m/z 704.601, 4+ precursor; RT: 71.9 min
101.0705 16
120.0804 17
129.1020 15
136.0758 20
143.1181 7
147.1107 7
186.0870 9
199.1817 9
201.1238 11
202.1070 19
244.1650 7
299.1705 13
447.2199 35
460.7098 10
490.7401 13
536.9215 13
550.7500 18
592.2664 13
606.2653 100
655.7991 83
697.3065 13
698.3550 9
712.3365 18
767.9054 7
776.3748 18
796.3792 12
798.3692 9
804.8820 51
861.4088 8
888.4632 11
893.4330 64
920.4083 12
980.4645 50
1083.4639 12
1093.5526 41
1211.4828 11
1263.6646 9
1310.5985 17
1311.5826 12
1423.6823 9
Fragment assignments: 147.1107 y1 | 697.3065 y6 | 796.3792 y7 | 893.4330 y8 | 447.2199 y8++ | 980.4645 y9 | 490.7401 y9++ | 1093.5526 y10 | 1263.6646 y12 | 920.4083 b8 | 460.7098 b8++ | 1083.4639 b9 | 606.2653 b10++ | 1310.5985 b11 | 655.7991 b11++ | 1423.6823 b12 | 712.3365 b12++ | 776.3748 b13++ | 804.8820 b14++ | 536.9215 b14+++ | 861.4088 b15++ | 129.1020 y1-H2O | 186.0870 int(QG) | 201.1238 int(IS) | 299.1705 int(IQG) | 101.0705 imm Q | 136.0758 imm Y
Peptide: DHLHQTGMYQVIQGIISPVNDTYGK picked at isotope +1
ID confidence: 0.90
Mods: none; Monoisotopic mass: 2813.3807 Da; Share of listed intensity explained: 82%; Backbone bonds with an ion: 13 of 24; Precursor neutral mass: 2814.375 Da (M+1 peak)

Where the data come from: Material from Homo sapiens was analysed. The peptides come from proteins digested with trypsin. Method used for fragmentation: HCD.